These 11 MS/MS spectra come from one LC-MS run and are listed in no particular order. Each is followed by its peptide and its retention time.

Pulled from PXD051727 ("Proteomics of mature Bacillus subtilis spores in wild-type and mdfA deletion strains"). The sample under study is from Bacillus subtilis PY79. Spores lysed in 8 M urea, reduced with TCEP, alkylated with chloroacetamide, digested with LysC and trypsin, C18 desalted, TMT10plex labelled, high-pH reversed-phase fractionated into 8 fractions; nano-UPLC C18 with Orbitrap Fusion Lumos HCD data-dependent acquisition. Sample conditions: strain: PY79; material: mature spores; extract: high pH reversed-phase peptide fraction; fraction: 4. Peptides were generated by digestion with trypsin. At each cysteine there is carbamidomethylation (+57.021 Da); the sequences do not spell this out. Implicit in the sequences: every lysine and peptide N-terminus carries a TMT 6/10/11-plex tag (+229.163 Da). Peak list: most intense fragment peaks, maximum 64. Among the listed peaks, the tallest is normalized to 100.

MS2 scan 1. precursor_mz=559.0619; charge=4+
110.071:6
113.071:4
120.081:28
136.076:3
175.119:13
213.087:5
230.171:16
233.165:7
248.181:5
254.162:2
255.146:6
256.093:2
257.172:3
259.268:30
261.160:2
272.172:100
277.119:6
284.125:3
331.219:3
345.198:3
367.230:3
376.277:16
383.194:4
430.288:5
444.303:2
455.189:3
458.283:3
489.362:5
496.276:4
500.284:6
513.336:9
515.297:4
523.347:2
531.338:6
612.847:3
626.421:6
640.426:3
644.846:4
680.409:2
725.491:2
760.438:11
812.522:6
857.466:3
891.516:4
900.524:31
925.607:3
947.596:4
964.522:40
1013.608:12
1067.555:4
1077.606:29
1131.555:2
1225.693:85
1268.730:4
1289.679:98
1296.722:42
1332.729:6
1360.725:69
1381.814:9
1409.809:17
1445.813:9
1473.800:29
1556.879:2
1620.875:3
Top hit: DM[Oxidation]KDLPDALFIIDPR - 0.99
Ion assignments:
| m/z | ion |
|---|---|
| 120.081 | immonium F |
| 175.119 | y1 |
| 213.087 | internal PD |
| 230.171 | tag ion |
| 233.165 | internal LF-CO |
| 254.162 | y2-H2O |
| 255.146 | y2-NH3 |
| 261.160 | internal LF |
| 272.172 | y2 |
| 284.125 | internal PDA |
| 345.198 | b1 |
| 500.284 | y4 |
| 760.438 | y6 |
| 900.524 | b4-CH4SO |
| 964.522 | b4 |
| 1013.608 | b5-CH4SO |
| 1077.606 | b5 |
| 1225.693 | b7-CH4SO |
| 1289.679 | b7 |
| 1296.722 | b8-CH4SO |
| 1332.729 | a8 |
| 1360.725 | b8 |
| 1409.809 | b9-CH4SO |
| 1445.813 | a9 |
| 1473.800 | b9 |
| 1556.879 | b10-CH4SO |
| 1620.875 | b10 |
RT (min): 85.6

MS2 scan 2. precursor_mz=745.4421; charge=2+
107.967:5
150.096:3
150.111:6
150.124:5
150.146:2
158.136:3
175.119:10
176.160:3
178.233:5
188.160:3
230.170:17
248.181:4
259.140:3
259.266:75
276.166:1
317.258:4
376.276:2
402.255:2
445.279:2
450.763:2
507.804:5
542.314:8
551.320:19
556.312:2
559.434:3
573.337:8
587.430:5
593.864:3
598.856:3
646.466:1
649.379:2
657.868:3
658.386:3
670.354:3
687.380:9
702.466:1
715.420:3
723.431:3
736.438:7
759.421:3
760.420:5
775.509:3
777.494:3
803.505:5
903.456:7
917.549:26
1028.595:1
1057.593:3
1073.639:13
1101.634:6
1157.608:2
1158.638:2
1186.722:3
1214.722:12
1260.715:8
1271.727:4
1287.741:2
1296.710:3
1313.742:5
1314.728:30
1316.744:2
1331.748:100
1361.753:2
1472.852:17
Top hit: KSENPSITR - 0.99
Ion assignments:
| m/z | ion |
|---|---|
| 175.119 | y1 |
| 230.170 | tag ion |
| 259.140 | y2-NH3 |
| 276.166 | y2 |
| 450.763 | b4-NH3(2+) |
| 507.804 | b5(2+) |
| 542.314 | b6-H2O(2+) |
| 551.320 | b6(2+) |
| 556.312 | y5-NH3 |
| 559.434 | a1 |
| 573.337 | y5 |
| 587.430 | b1 |
| 598.856 | b7-H2O(2+) |
| 646.466 | a2 |
| 649.379 | b8-H2O(2+) |
| 658.386 | b8(2+) |
| 670.354 | y6-NH3 |
| 687.380 | y6 |
| 736.438 | parent-H2O(2+) |
| 775.509 | a3 |
| 803.505 | b3 |
| 903.456 | y8 |
| 917.549 | b4 |
| 1073.639 | a6 |
| 1101.634 | b6 |
| 1186.722 | a7 |
| 1214.722 | b7 |
RT (min): 21.5

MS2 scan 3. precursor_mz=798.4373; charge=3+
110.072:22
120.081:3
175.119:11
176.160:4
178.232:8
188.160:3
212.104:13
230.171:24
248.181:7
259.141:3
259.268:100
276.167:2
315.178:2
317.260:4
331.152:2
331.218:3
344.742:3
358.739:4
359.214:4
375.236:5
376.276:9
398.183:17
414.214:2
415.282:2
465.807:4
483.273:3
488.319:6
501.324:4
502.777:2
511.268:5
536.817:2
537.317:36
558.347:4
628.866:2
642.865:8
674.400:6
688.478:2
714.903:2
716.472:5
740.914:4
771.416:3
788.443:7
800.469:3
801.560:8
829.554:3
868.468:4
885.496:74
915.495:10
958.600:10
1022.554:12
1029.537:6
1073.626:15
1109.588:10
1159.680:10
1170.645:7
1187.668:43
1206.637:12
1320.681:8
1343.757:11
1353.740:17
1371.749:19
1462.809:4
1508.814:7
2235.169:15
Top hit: EKIEDNPSHPNWIVTR - 0.99
Ion assignments:
| m/z | ion |
|---|---|
| 110.072 | immonium H |
| 175.119 | y1 |
| 212.104 | internal NP |
| 230.171 | tag ion |
| 259.141 | y2-NH3 |
| 276.167 | y2 |
| 331.218 | a1 |
| 358.739 | b2(2+) |
| 359.214 | b1 |
| 375.236 | y3 |
| 398.183 | internal PNW |
| 414.214 | internal NWI |
| 415.282 | b3(2+) |
| 488.319 | y4 |
| 502.777 | y8-H2O(2+) |
| 511.268 | internal PNWI |
| 537.317 | b5(2+) |
| 642.865 | b7(2+) |
| 674.400 | y5 |
| 688.478 | a2 |
| 716.472 | b2 |
| 771.416 | y6-NH3 |
| 788.443 | y6 |
| 801.560 | a3 |
| 829.554 | b3 |
| 868.468 | y7-NH3 |
| 885.496 | y7 |
| 958.600 | b4 |
| 1022.554 | y8 |
| 1073.626 | b5 |
| 1109.588 | y9 |
| 1159.680 | a6 |
| 1170.645 | b6-NH3 |
| 1187.668 | b6 |
| 1206.637 | y10 |
| 1320.681 | y11 |
| 1343.757 | a8 |
| 1353.740 | b8-H2O |
| 1371.749 | b8 |
| 1508.814 | b9 |
RT (min): 45.2

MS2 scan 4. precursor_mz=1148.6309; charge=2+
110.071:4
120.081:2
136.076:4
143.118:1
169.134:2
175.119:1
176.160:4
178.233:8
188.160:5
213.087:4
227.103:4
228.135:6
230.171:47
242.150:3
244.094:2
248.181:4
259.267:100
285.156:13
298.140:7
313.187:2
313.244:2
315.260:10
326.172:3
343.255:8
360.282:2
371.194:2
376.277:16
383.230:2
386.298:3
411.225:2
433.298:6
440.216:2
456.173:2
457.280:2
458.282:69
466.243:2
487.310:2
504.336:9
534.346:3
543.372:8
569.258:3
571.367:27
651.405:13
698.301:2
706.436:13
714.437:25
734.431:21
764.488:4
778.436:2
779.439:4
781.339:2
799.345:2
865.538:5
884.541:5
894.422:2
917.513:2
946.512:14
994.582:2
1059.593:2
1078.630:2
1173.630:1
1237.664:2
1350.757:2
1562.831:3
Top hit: IDLYPDINEETLFQK - 0.99
Ion assignments:
| m/z | ion |
|---|---|
| 120.081 | immonium F |
| 136.076 | immonium Y |
| 213.087 | internal PD |
| 228.135 | internal IN |
| 230.171 | tag ion |
| 244.094 | internal NE |
| 315.260 | a1 |
| 326.172 | internal PDI |
| 343.255 | b1 |
| 376.277 | y1 |
| 440.216 | internal PDIN |
| 458.282 | b2 |
| 487.310 | y2-NH3 |
| 504.336 | y2 |
| 543.372 | a3 |
| 569.258 | internal PDINE |
| 571.367 | b3 |
| 651.405 | y3 |
| 698.301 | internal PDINEE |
| 706.436 | a4 |
| 734.431 | b4 |
| 764.488 | y4 |
| 865.538 | y5 |
| 946.512 | b6 |
| 994.582 | y6 |
| 1059.593 | b7 |
| 1173.630 | b8 |
| 1237.664 | y8 |
| 1350.757 | y9 |
| 1562.831 | y11 |
RT (min): 93.1

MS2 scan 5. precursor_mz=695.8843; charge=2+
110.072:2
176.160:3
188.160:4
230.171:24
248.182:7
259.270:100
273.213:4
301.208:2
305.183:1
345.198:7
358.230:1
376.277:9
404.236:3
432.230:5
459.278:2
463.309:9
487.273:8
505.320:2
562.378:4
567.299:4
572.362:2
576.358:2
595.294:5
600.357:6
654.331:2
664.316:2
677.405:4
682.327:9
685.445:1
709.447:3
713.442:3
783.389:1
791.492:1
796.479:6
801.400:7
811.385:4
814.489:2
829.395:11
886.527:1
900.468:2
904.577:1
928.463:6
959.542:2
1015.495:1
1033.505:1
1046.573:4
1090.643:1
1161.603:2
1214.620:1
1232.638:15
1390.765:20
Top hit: DSYSFVSK - 0.99
Ion assignments:
| m/z | ion |
|---|---|
| 230.171 | tag ion |
| 345.198 | b1 |
| 376.277 | y1 |
| 404.236 | a2 |
| 432.230 | b2 |
| 463.309 | y2 |
| 562.378 | y3 |
| 567.299 | a3 |
| 595.294 | b3 |
| 654.331 | a4 |
| 664.316 | b4-H2O |
| 682.327 | b4 |
| 709.447 | y4 |
| 796.479 | y5 |
| 801.400 | a5 |
| 811.385 | b5-H2O |
| 829.395 | b5 |
| 900.468 | a6 |
| 928.463 | b6 |
| 959.542 | y6 |
| 1015.495 | b7 |
| 1046.573 | y7 |
| 1390.765 | parent |
RT (min): 46.6

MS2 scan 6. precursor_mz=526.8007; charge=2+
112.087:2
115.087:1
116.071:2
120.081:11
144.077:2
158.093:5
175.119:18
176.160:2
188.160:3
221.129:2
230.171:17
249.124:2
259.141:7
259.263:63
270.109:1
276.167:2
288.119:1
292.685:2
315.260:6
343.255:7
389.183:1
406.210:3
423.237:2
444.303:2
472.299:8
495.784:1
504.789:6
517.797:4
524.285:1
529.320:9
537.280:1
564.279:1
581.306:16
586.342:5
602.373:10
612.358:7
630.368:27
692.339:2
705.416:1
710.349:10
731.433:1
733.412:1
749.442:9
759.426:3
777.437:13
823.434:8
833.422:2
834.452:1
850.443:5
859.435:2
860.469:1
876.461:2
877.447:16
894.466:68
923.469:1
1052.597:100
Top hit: LEGTFTR - 0.99
Ion assignments:
| m/z | ion |
|---|---|
| 112.087 | immonium R-NH3 |
| 120.081 | immonium F |
| 158.093 | y1-NH3 |
| 175.119 | y1 |
| 230.171 | tag ion |
| 259.141 | y2-NH3 |
| 270.109 | internal EGT-H2O |
| 276.167 | y2 |
| 288.119 | internal EGT |
| 315.260 | a1 |
| 343.255 | b1 |
| 406.210 | y3-NH3 |
| 423.237 | y3 |
| 444.303 | a2 |
| 472.299 | b2 |
| 517.797 | parent-H2O(2+) |
| 524.285 | y4 |
| 529.320 | b3 |
| 564.279 | y5-NH3 |
| 581.306 | y5 |
| 602.373 | a4 |
| 612.358 | b4-H2O |
| 630.368 | b4 |
| 692.339 | y6-H2O |
| 710.349 | y6 |
| 749.442 | a5 |
| 759.426 | b5-H2O |
| 777.437 | b5 |
| 860.469 | b6-H2O |
| 1052.597 | parent |
RT (min): 38.0

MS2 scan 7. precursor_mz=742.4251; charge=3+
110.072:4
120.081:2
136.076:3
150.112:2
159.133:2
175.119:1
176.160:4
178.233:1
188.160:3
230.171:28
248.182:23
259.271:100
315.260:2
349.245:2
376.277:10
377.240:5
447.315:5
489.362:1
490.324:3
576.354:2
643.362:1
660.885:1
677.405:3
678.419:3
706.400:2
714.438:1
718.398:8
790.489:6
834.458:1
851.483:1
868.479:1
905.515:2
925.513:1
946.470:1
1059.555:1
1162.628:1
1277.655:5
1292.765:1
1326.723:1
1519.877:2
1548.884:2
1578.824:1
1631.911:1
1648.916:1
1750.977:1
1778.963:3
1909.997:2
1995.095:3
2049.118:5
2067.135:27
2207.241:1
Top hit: FLSEQKEDLTEAK - 0.99
Ion assignments:
| m/z | ion |
|---|---|
| 120.081 | immonium F |
| 230.171 | tag ion |
| 349.245 | a1 |
| 376.277 | y1 |
| 377.240 | b1 |
| 447.315 | y2 |
| 490.324 | b2 |
| 576.354 | y3 |
| 660.885 | b7(2+) |
| 677.405 | y4 |
| 706.400 | b4 |
| 718.398 | b8(2+) |
| 790.489 | y5 |
| 834.458 | b5 |
| 868.479 | y11(2+) |
| 905.515 | y6 |
| 1519.877 | y9 |
| 1548.884 | b9 |
| 1631.911 | b10-H2O |
| 1648.916 | y10 |
| 1750.977 | a11 |
| 1778.963 | b11 |
RT (min): 58.4

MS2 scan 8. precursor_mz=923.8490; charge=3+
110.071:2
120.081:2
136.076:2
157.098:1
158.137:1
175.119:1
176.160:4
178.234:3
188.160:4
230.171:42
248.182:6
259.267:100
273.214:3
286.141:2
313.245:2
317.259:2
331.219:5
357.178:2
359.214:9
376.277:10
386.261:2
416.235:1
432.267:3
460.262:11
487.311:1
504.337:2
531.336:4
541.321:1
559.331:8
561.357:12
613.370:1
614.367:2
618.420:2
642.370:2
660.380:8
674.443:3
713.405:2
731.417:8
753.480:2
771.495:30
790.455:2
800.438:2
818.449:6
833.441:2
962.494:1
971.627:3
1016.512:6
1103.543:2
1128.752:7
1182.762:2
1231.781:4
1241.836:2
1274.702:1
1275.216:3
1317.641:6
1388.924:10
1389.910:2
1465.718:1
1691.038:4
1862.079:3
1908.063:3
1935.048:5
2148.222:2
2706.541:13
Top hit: ETVTASM[Oxidation]DSVDFLKPIGQK - 0.99
Ion assignments:
| m/z | ion |
|---|---|
| 120.081 | immonium F |
| 230.171 | tag ion |
| 331.219 | a1 |
| 359.214 | b1 |
| 376.277 | y1 |
| 432.267 | a2 |
| 460.262 | b2 |
| 487.311 | y2-NH3 |
| 504.337 | y2 |
| 531.336 | a3 |
| 541.321 | b3-H2O |
| 559.331 | b3 |
| 561.357 | y3 |
| 618.420 | internal FLK |
| 642.370 | b4-H2O |
| 660.380 | b4 |
| 674.443 | y4 |
| 713.405 | b5-H2O |
| 731.417 | b5 |
| 771.495 | y5 |
| 790.455 | a6 |
| 800.438 | b6-H2O |
| 818.449 | b6 |
| 1016.512 | b8-CH4SO |
| 1103.543 | b9-CH4SO |
| 1128.752 | y6 |
| 1241.836 | y7 |
| 1317.641 | b11-CH4SO |
| 1935.048 | b14-CH4SO |
RT (min): 70.2

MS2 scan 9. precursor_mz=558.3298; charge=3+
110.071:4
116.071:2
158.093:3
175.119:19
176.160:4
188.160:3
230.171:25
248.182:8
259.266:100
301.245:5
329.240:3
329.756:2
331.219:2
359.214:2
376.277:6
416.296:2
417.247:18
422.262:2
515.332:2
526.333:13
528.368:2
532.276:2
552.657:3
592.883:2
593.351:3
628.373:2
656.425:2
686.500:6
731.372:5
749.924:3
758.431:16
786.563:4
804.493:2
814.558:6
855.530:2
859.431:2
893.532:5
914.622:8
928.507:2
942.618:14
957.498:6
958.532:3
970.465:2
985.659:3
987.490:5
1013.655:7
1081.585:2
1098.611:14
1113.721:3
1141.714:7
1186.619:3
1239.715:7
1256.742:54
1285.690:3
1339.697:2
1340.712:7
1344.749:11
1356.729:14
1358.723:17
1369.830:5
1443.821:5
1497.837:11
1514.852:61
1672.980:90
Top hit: VKQQAQDLER - 0.99
Ion assignments:
| m/z | ion |
|---|---|
| 158.093 | y1-NH3 |
| 175.119 | y1 |
| 230.171 | tag ion |
| 301.245 | a1 |
| 329.240 | b1 |
| 417.247 | y3 |
| 532.276 | y4 |
| 552.657 | parent-NH3(3+) |
| 686.500 | b2 |
| 731.372 | y6 |
| 786.563 | a3 |
| 814.558 | b3 |
| 859.431 | y7 |
| 914.622 | a4 |
| 942.618 | b4 |
| 970.465 | y8-NH3 |
| 985.659 | a5 |
| 987.490 | y8 |
| 1013.655 | b5 |
| 1113.721 | a6 |
| 1141.714 | b6 |
| 1239.715 | b7-NH3 |
| 1256.742 | b7 |
| 1344.749 | y9 |
| 1369.830 | b8 |
| 1672.980 | parent |
RT (min): 30.0

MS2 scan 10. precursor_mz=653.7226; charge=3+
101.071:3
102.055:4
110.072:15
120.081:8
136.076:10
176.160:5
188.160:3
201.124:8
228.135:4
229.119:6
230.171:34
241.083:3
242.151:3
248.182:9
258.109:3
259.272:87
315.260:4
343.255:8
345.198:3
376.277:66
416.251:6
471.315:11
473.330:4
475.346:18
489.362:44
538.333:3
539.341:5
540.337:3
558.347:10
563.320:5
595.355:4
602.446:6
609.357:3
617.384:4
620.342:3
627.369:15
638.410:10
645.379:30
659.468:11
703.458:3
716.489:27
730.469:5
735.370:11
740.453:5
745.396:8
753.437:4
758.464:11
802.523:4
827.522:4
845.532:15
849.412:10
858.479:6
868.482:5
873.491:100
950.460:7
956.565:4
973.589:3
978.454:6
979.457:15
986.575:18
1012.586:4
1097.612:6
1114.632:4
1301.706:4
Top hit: LQSSIDLQEGGLLK - 0.99
Ion assignments:
| m/z | ion |
|---|---|
| 101.071 | immonium Q |
| 102.055 | immonium E |
| 201.124 | internal SI |
| 228.135 | internal GGL |
| 229.119 | internal ID |
| 230.171 | tag ion |
| 242.151 | internal LQ |
| 258.109 | internal QE |
| 315.260 | a1 |
| 343.255 | b1 |
| 376.277 | y1 |
| 471.315 | b2 |
| 489.362 | y2 |
| 540.337 | b3-H2O |
| 558.347 | b3 |
| 602.446 | y3 |
| 617.384 | a4 |
| 627.369 | b4-H2O |
| 645.379 | b4 |
| 659.468 | y4 |
| 716.489 | y5 |
| 730.469 | a5 |
| 740.453 | b5-H2O |
| 758.464 | b5 |
| 827.522 | y6-H2O |
| 845.532 | y6 |
| 873.491 | b6 |
| 956.565 | y7-NH3 |
| 973.589 | y7 |
| 986.575 | b7 |
| 1097.612 | b8-NH3 |
| 1114.632 | b8 |
RT (min): 75.3

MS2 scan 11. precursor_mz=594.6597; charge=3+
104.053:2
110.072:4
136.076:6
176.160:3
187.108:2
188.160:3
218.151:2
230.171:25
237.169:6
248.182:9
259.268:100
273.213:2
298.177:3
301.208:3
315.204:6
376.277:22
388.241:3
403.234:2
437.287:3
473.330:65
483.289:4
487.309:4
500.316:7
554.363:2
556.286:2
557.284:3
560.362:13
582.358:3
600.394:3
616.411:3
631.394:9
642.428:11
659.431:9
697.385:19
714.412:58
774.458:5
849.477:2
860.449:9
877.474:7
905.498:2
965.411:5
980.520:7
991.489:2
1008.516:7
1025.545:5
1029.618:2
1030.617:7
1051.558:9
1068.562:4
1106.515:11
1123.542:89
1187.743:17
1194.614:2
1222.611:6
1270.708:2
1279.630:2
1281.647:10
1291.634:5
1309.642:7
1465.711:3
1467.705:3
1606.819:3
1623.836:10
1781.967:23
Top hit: NRVDYMDVSPK - 0.99
Ion assignments:
| m/z | ion |
|---|---|
| 104.053 | immonium M |
| 136.076 | immonium Y |
| 187.108 | internal VS |
| 230.171 | tag ion |
| 237.169 | y2(2+) |
| 376.277 | y1 |
| 473.330 | y2 |
| 483.289 | b2-NH3 |
| 500.316 | b2 |
| 560.362 | y3 |
| 582.358 | b3-NH3 |
| 659.431 | y4 |
| 697.385 | b4-NH3 |
| 714.412 | b4 |
| 774.458 | y5 |
| 849.477 | a5 |
| 860.449 | b5-NH3 |
| 877.474 | b5 |
| 905.498 | y6 |
| 980.520 | a6 |
| 991.489 | b6-NH3 |
| 1008.516 | b6 |
| 1068.562 | y7 |
| 1106.515 | b7-NH3 |
| 1123.542 | b7 |
| 1194.614 | a8 |
| 1222.611 | b8 |
| 1281.647 | a9 |
| 1291.634 | b9-H2O |
| 1309.642 | b9 |
| 1781.967 | parent |
RT (min): 41.6